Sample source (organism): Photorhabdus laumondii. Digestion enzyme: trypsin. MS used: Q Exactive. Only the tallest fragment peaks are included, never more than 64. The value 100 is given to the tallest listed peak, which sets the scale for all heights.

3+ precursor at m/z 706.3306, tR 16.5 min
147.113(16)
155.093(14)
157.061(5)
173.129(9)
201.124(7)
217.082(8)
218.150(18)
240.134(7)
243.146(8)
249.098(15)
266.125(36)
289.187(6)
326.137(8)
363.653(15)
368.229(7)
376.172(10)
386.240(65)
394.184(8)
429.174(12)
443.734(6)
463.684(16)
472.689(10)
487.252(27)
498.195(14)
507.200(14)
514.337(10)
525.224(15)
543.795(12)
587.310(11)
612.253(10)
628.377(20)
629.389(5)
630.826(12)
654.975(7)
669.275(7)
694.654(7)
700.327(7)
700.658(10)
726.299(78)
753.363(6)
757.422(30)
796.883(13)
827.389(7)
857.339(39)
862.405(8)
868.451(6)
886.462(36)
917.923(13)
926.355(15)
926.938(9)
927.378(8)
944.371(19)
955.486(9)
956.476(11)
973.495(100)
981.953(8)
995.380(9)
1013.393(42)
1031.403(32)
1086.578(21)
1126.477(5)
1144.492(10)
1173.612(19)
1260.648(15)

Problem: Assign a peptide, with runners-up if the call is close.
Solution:
  HQQMSGGMSSLSEENKPAAK | secure, 99%

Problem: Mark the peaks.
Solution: 147.113 (y1); 218.150 (y2); 289.187 (y3); 386.240 (y4); 514.337 (y5); 628.377 (y6); 757.422 (y7); 886.462 (y8); 443.734 (y8^2); 973.495 (y9); 487.252 (y9^2); 1086.578 (y10); 543.795 (y10^2); 1173.612 (y11); 587.310 (y11^2); 1260.648 (y12); 630.826 (y12^2); 753.363 (y15^2); 796.883 (y16^2); 862.405 (y17^2); 266.125 (b2); 394.184 (b3); 525.224 (b4); 612.253 (b5); 669.275 (b6); 726.299 (b7); 363.653 (b7^2); 857.339 (b8); 429.174 (b8^2); 944.371 (b9); 472.689 (b9^2); 1031.403 (b10); 1144.492 (b11); 201.124 (y2-NH3); 368.229 (y4-H2O); 868.451 (y8-H2O); 955.486 (y9-H2O); 956.476 (y9-NH3); 917.923 (y18-NH3^2); 981.953 (y19-NH3^2); 249.098 (b2-NH3); 376.172 (b3-H2O); 326.137 (b6-H2O^2); 926.355 (b9-H2O); 463.684 (b9-H2O^2); 1013.393 (b10-H2O); 1126.477 (b11-H2O); 700.327 (p-H2O^3); 700.658 (p-NH3^3); 217.082 (int. SE); 240.134 (int. PAA); 243.146 (int. NK); 629.389 (y6 isotope)

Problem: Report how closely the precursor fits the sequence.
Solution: The m/z should be 706.3299 in theory, so the error is +1.1 ppm.

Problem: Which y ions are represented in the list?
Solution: y1, y2, y3, y4, y5, y6, y7, y8, y9, y10, y11, y12, y15, y16 and y17.

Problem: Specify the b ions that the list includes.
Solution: b2, b3, b4, b5, b6, b7, b8, b9, b10 and b11.